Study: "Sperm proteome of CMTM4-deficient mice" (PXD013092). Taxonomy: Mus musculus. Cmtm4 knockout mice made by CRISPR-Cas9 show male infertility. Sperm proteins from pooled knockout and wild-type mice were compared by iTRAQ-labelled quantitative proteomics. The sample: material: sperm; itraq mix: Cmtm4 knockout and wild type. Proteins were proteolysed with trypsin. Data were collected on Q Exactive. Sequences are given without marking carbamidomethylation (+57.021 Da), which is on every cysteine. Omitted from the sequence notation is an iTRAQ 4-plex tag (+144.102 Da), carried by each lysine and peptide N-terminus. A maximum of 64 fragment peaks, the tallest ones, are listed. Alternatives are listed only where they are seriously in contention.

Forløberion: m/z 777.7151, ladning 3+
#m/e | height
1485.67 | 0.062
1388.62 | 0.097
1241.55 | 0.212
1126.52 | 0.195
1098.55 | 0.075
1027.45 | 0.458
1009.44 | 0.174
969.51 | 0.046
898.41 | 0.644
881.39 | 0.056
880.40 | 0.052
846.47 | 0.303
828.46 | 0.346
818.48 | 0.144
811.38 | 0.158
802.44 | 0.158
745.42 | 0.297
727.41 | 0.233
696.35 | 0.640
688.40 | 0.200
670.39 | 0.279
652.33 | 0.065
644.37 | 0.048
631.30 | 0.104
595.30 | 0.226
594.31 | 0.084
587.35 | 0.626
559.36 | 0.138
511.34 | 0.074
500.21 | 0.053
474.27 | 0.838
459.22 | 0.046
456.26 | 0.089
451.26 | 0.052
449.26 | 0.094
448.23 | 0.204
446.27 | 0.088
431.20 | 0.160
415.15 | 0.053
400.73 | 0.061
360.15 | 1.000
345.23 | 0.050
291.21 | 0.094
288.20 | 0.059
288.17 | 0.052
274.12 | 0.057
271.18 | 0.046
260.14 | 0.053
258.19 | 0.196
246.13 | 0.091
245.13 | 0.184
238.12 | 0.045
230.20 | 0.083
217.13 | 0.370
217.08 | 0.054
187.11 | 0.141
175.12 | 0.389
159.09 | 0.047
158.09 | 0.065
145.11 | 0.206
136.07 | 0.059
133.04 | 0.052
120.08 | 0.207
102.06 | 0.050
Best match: ISELTGTPFDVESDTFCLR 99%
PTMs: only the fixed ones | Chemical formula: C99[13C]3H159N24[15N]O35S | Mass error: +0.5 ppm | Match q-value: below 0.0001 | Organism: Mus musculus | Neutral mass: 2330.123 Da | Order not shown by the fragments: none
Peaks accounted for: 102.06 = imm. E, 120.08 = imm. F, 133.04 = imm. C(cam), 145.11 = intact tag, 158.09 = y1-NH3, 175.12 = y1, 217.08 = SE internal, 217.13 = PF-CO internal, 230.20 = a1, 245.13 = PF internal, 246.13 = CL-CO internal, 258.19 = b1, 271.18 = y2-NH3, 274.12 = CL internal, 288.20 = y2, 345.23 = b2, 360.15 = PFD internal, 431.20 = y3-NH3, 446.27 = a3, 448.23 = y3, 456.26 = b3-H2O, 459.22 = PFDV internal, 474.27 = b3, 559.36 = a4, 587.35 = b4, 595.30 = y4, 670.39 = b5-H2O, 688.40 = b5, 696.35 = y5, 727.41 = b6-H2O, 745.42 = b6, 811.38 = y6, 818.48 = a7, 828.46 = b7-H2O, 846.47 = b7, 880.40 = y7-H2O, 881.39 = y7-NH3, 898.41 = y7, 1009.44 = y8-H2O, 1027.45 = y8, 1126.52 = y9, 1241.55 = y10, 1388.62 = y11, 1485.67 = y12